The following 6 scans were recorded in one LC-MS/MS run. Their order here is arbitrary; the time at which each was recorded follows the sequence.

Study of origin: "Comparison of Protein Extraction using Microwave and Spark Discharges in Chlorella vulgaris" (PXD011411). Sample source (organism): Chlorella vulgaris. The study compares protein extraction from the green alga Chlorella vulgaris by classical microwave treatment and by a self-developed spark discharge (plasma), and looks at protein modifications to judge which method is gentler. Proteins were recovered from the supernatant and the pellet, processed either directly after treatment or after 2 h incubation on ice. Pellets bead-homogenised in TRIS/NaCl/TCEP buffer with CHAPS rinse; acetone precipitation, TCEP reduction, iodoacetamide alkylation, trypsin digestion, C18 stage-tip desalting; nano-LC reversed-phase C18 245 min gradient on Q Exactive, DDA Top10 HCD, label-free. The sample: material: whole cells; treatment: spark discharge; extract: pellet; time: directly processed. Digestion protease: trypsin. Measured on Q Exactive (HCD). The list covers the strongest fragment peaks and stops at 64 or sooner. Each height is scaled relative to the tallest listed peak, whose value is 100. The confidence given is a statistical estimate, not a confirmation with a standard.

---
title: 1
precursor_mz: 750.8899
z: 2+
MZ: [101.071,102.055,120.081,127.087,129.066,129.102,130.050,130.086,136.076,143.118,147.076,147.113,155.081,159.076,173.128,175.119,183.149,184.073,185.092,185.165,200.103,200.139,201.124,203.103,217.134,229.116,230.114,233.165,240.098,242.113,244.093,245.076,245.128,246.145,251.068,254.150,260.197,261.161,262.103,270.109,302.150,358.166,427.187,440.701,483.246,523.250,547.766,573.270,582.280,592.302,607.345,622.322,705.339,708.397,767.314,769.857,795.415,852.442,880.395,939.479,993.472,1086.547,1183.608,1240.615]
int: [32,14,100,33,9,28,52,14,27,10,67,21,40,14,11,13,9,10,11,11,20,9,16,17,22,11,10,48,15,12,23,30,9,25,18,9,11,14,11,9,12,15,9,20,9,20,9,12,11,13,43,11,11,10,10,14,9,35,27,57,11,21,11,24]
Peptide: FLGPFSGSTPSYLK
Probability: 0.99
Alternatives: none found
Labelled peaks: imm F 120.081 | y1-H2O 129.102 | y1-NH3 130.086 | imm Y 136.076 | y1 147.113 | a2 233.165 | y2 260.197 | b2 261.161 | internal GPF 302.150 | y11++ 592.302 | y5 607.345 | y6 708.397 | y7 795.415 | y8 852.442 | y9 939.479 | y10 1086.547 | y11 1183.608 | y12 1240.615
RT: 104.4 min

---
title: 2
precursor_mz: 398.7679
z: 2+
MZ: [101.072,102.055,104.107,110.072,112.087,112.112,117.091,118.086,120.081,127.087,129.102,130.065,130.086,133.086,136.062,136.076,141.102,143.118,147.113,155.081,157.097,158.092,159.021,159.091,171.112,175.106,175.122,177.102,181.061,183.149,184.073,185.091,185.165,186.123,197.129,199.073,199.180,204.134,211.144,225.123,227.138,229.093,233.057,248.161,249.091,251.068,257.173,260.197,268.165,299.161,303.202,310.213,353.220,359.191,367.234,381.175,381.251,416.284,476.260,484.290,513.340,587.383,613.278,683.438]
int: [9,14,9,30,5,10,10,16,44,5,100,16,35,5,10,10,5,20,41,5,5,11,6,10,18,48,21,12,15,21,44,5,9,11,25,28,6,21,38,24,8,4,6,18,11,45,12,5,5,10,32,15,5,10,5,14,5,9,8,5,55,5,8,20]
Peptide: LGLPLVGK
Probability: 0.99
Alternatives: none found
Labelled peaks: y1-H2O 129.102 | y1-NH3 130.086 | a2 143.118 | y1 147.113 | b2 171.112 | y2-H2O 186.123 | y2 204.134 | y5++ 257.173 | internal GLP 268.165 | y3 303.202 | internal PLV 310.213 | internal PLVG 367.234 | b4 381.251 | y4 416.284 | y5 513.340 | y7 683.438
RT: 77.6 min

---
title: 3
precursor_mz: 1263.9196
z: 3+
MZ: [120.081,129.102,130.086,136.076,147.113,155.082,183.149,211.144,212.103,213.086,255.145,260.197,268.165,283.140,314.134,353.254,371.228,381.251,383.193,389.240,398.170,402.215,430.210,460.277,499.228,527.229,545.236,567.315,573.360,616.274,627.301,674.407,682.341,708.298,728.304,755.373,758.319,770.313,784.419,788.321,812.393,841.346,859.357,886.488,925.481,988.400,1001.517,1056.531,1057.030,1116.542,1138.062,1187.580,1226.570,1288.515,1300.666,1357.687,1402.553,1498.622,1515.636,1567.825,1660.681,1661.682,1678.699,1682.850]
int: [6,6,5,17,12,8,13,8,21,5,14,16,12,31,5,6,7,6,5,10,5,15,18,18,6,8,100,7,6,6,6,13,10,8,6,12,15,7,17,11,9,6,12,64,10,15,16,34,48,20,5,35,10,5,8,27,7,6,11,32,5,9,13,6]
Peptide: AN[+0.9840]GEGPGGFAEGQDNLYPGGAFDPLGLADDPDTLAELK
Probability: 0.85
Alternatives: none found
Labelled peaks: imm F 120.081 | y1-H2O 129.102 | y1-NH3 130.086 | imm Y 136.076 | y1 147.113 | internal GP 155.082 | internal PL-CO 183.149 | internal PL 211.144 | internal GPG 212.103 | internal DP 213.086 | y2 260.197 | internal PLG 268.165 | internal PGGA 283.140 | internal PDT 314.134 | y3-H2O 371.228 | internal PLGL 381.251 | internal DPLG 383.193 | y3 389.240 | internal PGGFA 430.210 | y4 460.277 | internal PGGAFD 545.236 | internal PLGLAD 567.315 | y5 573.360 | internal PDTLAE 627.301 | y6 674.407 | b9-H2O 770.313 | y15++ 784.419 | b9 788.321 | b10-H2O 841.346 | b10 859.357 | y8 886.488 | b11 988.400 | y9 1001.517 | y21++ 1056.531 | y21++ isotope 1057.030 | y10 1116.542 | y22++ 1138.062 | y11 1187.580 | b14 1288.515 | y12 1300.666 | y13 1357.687 | b15 1402.553 | b16-NH3 1498.622 | b16 1515.636 | y15 1567.825 | b17-H2O 1660.681 | b17-NH3 1661.682 | b17 1678.699 | y16 1682.850
RT: 186.3 min

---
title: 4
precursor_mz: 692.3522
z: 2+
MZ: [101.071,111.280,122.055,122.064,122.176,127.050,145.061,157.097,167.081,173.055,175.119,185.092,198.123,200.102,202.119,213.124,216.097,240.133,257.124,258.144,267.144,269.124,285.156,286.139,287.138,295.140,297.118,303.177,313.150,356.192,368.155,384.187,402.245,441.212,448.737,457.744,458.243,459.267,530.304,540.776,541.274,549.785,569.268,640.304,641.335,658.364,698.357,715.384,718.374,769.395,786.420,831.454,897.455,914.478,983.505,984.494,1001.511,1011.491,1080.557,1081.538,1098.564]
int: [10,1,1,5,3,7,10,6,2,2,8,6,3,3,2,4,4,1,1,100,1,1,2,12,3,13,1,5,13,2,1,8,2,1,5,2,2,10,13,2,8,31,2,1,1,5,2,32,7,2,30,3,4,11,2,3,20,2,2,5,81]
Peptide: [+57.0215]-DLPSQAGQAGVQR
Probability: 0.85
Alternatives: none found
Labelled peaks: imm Q 101.071 | a1 145.061 | internal GV 157.097 | internal PS-H2O 167.081 | b1 173.055 | y1 175.119 | internal PS 185.092 | internal QA 200.102 | internal SQ 216.097 | internal QAG 257.124 | a2 258.144 | internal GVQ 285.156 | b2 286.139 | internal PSQ-H2O 295.140 | y2 303.177 | internal PSQ 313.150 | internal QAGV 356.192 | internal PSQA 384.187 | y3 402.245 | internal PSQAG 441.212 | y9++ 457.744 | y9++ isotope 458.243 | y4 459.267 | y5 530.304 | y11-H2O++ 540.776 | y11-NH3++ 541.274 | y11++ 549.785 | internal PSQAGQ 569.268 | y6-NH3 641.335 | y6 658.364 | y7-NH3 698.357 | y7 715.384 | y8-NH3 769.395 | y8 786.420 | y9-NH3 897.455 | y9 914.478 | y10-H2O 983.505 | y10 1001.511 | y11-H2O 1080.557 | y11 1098.564
RT: 44.8 min

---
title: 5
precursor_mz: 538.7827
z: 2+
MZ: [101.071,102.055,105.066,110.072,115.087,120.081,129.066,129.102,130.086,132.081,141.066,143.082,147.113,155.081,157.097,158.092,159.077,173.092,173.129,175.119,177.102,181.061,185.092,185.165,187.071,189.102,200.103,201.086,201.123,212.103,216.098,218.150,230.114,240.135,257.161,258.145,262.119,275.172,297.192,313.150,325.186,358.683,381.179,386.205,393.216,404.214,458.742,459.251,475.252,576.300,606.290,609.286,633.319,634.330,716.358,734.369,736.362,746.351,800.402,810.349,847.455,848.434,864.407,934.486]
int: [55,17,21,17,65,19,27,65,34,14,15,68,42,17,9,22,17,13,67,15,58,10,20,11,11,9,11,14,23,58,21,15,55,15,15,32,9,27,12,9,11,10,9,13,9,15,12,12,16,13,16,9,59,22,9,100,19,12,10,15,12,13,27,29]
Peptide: AASLTGTAEQK
Probability: 0.99
Alternatives: none found
Labelled peaks: imm Q 101.071 | imm E 102.055 | a2 115.087 | y1-H2O 129.102 | y1-NH3 130.086 | internal AS-H2O 141.066 | b2 143.082 | y1 147.113 | internal TA-H2O 155.081 | internal AS 159.077 | internal TA 173.092 | internal SL-CO 173.129 | internal AE 201.086 | internal SL 201.123 | b3-H2O 212.103 | b3 230.114 | y2-H2O 257.161 | y2-NH3 258.145 | y2 275.172 | b4-H2O 325.186 | y7-H2O++ 358.683 | y3-H2O 386.205 | y3 404.214 | y9-H2O++ 458.742 | y4 475.252 | y5 576.300 | y6 633.319 | y7-H2O 716.358 | y7 734.369 | y8 847.455 | y9 934.486
RT: 16.8 min

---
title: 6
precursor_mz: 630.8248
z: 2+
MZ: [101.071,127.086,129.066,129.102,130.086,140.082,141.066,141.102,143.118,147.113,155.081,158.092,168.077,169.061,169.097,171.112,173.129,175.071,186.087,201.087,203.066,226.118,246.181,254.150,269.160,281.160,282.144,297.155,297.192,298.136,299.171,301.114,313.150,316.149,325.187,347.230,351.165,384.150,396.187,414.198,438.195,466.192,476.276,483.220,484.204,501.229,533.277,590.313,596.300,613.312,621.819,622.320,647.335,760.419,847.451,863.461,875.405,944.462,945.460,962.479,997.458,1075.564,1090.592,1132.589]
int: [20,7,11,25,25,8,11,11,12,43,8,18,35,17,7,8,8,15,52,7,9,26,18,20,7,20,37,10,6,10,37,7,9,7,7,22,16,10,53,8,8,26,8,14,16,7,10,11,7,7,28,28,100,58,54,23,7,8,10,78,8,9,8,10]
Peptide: QGLN[+0.9840]SIGNETVK
Probability: 0.99
Alternatives: none found
Labelled peaks: a1 101.071 | y1-H2O 129.102 | y1-NH3 130.086 | internal GL-CO 143.118 | y1 147.113 | a2 158.092 | b2-H2O 168.077 | b2-NH3 169.061 | internal GL 171.112 | internal N[+0.9840]S-CO 175.071 | b2 186.087 | internal N[+0.9840]S 203.066 | y2 246.181 | b3-H2O 281.160 | b3-NH3 282.144 | b3 299.171 | internal GNE 301.114 | internal LN[+0.9840]S 316.149 | y3 347.230 | b4-H2O 396.187 | b4 414.198 | y4 476.276 | b5-H2O 483.220 | b5-NH3 484.204 | b5 501.229 | y5 590.313 | b6-H2O 596.300 | prec-H2O++ 621.819 | prec-H2O++ isotope 622.320 | y6 647.335 | y7 760.419 | y8 847.451 | y9-H2O 944.462 | y9-NH3 945.460 | y9 962.479 | b10-H2O 997.458 | y10 1075.564 | y11 1132.589
RT: 50.2 min